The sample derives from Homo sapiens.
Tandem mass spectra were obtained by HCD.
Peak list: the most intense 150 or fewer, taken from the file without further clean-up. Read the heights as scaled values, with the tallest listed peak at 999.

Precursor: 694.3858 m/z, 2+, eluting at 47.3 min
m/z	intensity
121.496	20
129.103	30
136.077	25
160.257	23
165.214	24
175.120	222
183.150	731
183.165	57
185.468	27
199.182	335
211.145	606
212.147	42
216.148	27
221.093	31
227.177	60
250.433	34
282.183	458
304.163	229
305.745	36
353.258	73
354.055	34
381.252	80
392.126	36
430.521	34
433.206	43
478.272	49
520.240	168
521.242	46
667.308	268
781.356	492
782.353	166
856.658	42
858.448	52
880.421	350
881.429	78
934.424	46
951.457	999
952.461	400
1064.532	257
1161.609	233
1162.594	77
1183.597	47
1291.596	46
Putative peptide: IIPLAVNFSEER
P(correct): 99%
Also possible: none in contention
Modified residues: none
Calculated mass: 1386.7507 Da
Precursor error: +4.6 ppm
Cleavages seen: 9 of 11
Protein: Zinc transporter ZIP9 (SLC39A9, Q9NUM3)
Protein's organism: Homo sapiens
Neutral mass: 1386.757 Da
Order not fixed by the main ion series: P3-L4
Ions assigned:
951.46 y8
183.15 IP-CO internal
211.15 IP internal
781.36 y6
282.18 PLA internal
952.46 y8 isotope
880.42 y7
199.18 a2
667.31 y5
304.16 y2
175.12 y1
520.24 y4
782.35 y6 isotope
381.25 PLAV internal
881.43 y7 isotope
227.18 b2
934.42 y8-NH3
521.24 y4 isotope
433.21 y3
212.15 IP internal isotope